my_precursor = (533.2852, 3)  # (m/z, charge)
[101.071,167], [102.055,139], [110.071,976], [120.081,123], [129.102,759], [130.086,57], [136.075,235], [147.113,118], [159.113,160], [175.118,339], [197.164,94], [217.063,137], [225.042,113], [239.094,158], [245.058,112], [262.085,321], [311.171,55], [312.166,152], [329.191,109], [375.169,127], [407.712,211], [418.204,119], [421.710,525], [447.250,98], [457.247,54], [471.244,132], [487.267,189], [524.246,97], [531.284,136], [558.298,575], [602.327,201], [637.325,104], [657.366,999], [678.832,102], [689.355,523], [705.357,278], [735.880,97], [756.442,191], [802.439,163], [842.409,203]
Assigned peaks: y1+ at 175.12, y3+ at 329.19, y5+ at 487.27, y6+ at 558.30, y7+ at 657.37, y8+ at 756.44, y9++ at 447.25, y13++ at 678.83, b6+ at 705.36, b7+ at 842.41, b7++ at 421.71, b8++ at 471.24, y3-NH3+ at 312.17, y11-NH3++ at 531.28, imm. Q at 101.07, imm. H at 110.07, imm. Y at 136.08
First choice: KLDYGQHVVAGTPGR
Reliability: 99%
Mods: none; Chemical formula: C70H112N22O21; Precursor mass error: -2.2 ppm; Explained intensity: 57%; Bonds covered: 8 of 14; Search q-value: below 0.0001; Neutral mass: 1596.834 Da; Order not shown by the fragments: K1-L2, D3-Q6, G11-T12, P13-G14

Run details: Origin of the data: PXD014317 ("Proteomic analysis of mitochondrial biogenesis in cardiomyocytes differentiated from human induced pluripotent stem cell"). The study's record names Homo sapiens and Mus musculus. Experimental condition: material: iPSC-derived cardiomyocytes; time: day 105 of differentiation; extract: mitochondria-enriched protein extract. Cleaved with trypsin. Instrument = Q Exactive.